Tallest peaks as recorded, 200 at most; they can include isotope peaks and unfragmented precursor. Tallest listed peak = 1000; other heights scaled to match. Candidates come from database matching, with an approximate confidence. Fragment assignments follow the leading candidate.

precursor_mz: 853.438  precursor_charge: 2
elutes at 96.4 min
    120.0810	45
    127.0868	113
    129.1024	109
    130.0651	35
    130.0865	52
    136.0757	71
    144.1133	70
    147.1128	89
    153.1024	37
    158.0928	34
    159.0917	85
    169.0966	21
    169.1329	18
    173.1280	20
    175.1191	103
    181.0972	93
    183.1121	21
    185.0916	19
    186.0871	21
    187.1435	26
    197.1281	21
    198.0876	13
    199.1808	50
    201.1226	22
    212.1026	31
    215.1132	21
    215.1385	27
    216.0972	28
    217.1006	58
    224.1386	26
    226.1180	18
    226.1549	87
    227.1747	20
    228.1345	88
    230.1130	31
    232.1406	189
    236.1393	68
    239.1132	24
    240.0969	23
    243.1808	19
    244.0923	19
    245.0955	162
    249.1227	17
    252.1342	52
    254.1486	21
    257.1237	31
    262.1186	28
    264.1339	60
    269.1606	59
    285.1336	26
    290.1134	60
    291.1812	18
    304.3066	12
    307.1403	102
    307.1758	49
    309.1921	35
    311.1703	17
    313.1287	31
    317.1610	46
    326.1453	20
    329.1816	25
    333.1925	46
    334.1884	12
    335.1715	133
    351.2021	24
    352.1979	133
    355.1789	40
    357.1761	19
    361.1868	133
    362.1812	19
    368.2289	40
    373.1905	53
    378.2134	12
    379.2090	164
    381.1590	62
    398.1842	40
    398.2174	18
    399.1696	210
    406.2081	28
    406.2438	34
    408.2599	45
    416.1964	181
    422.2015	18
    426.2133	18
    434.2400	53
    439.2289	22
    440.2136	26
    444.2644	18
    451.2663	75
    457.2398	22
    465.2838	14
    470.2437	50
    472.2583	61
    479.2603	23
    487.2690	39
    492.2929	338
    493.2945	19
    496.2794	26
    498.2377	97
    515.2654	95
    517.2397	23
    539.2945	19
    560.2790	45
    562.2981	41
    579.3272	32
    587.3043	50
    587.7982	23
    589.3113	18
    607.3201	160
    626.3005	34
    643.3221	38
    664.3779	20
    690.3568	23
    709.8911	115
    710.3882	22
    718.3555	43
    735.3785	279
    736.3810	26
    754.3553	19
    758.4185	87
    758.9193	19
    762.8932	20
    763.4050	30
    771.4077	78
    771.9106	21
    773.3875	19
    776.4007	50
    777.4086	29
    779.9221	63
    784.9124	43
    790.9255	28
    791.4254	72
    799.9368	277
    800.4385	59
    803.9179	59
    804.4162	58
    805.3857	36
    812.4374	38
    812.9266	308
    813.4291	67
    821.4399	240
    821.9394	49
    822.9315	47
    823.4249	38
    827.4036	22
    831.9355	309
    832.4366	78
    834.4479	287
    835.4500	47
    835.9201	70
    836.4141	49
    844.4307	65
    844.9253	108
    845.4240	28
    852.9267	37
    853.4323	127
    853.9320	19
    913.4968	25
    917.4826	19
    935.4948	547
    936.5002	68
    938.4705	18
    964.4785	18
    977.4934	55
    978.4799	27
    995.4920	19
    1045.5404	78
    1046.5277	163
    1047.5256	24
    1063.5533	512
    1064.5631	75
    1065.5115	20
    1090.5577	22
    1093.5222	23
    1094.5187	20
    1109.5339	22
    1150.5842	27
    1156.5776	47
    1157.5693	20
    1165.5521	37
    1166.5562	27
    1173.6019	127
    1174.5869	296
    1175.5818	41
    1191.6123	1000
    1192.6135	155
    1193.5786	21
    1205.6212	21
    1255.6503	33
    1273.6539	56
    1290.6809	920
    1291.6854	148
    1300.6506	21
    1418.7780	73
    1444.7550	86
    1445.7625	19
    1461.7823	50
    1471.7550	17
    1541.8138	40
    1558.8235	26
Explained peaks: 175.1191 y1 +R, 232.1406 y2 +G, 379.2090 y3 +F, 492.2929 y4 +L, 607.3201 y5 +D, 735.3785 y6 +Q, 834.4479 y7 +V, 935.4948 y8 +T, 1063.5533 y9 +Q, 1191.6123 y10 +Q, 1290.6809 y11 +V, 1461.7823 y12 +K(carb), 1558.8235 y13 +P, 779.9221 y13(2+), 245.0955 b2 +M(ox)P, 416.1964 b3 +K(carb), 515.2654 b4 +V, 643.3221 b5 +Q, 158.0928 y1-NH3, 215.1132 y2-NH3, 362.1812 y3-NH3, 589.3113 y5-H2O, 718.3555 y6-NH3, 917.4826 y8-H2O, 1045.5404 y9-H2O, 1046.5277 y9-NH3, 1173.6019 y10-H2O, 1174.5869 y10-NH3, 587.3043 y10-H2O(2+), 587.7982 y10-NH3(2+), 1273.6539 y11-NH3, 1444.7550 y12-NH3, 1541.8138 y13-NH3, 771.4077 y13-NH3(2+), 181.0972 b2-CH4SO, 352.1979 b3-CH4SO, 398.1842 b3-H2O, 399.1696 b3-NH3, 451.2663 b4-CH4SO, 498.2377 b4-NH3, 579.3272 b5-CH4SO, 626.3005 b5-NH3, 754.3553 b6-NH3, 1150.5842 b10-CH4SO, 217.1006 a2, 487.2690 a4, 821.4399 p-CH4SO(2+), 844.4307 p-H2O(2+), 844.9253 p-NH3(2+), 173.1280 internal TV-CO, 183.1121 internal TV-H2O, 201.1226 internal TV, 212.1026 internal QT-H2O, 216.0972 internal QD-CO, 228.1345 internal VQ, 230.1130 internal QT, 244.0923 internal QD, 257.1237 internal QQ, 269.1606 internal PK(carb), 311.1703 internal QTV-H2O, 329.1816 internal QTV, 357.1761 internal QDL, 368.2289 internal PK(carb)V, 457.2398 internal VQQT, 120.0810 immonium F, 493.2945 y4 M+1, 736.3810 y6 M+1, 771.9106 y13-NH3(2+) M+1, 821.9394 p-CH4SO(2+) M+1, 835.4500 y7 M+1, 845.4240 p-NH3(2+) M+1, 936.5002 y8 M+1, 1047.5256 y9-NH3 M+1, 1064.5631 y9 M+1, 1175.5818 y10-NH3 M+1, 1192.6135 y10 M+1, 1291.6854 y11 M+1, 1445.7625 y12-NH3 M+1
Peptide call: M(ox)PK(carb)VQQTVQDLFGR, 0.90
Elemental formula: C73H120N22O23S; Intensity explained: 61%; Bonds covered: 13 of 13; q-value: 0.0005; Source protein: Stress-70 protein, mitochondrial (HSPA9, P38646); Species: Homo sapiens

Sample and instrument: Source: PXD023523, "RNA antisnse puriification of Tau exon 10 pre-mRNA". The sample was prepared from Homo sapiens. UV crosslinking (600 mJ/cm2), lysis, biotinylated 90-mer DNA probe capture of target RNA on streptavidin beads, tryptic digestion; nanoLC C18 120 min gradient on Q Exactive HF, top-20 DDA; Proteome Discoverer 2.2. Conditions of this sample: strain: SH-SY5Y; material: cells; genotype: stably expressing Tau minigene; treatment: GAPDH mRNA probe pull-down (control); extract: RNA antisense purification after UV crosslinking. The proteins had been digested by trypsin. The mass spectrometer used was Q Exactive HF, with HCD as the fragmentation method.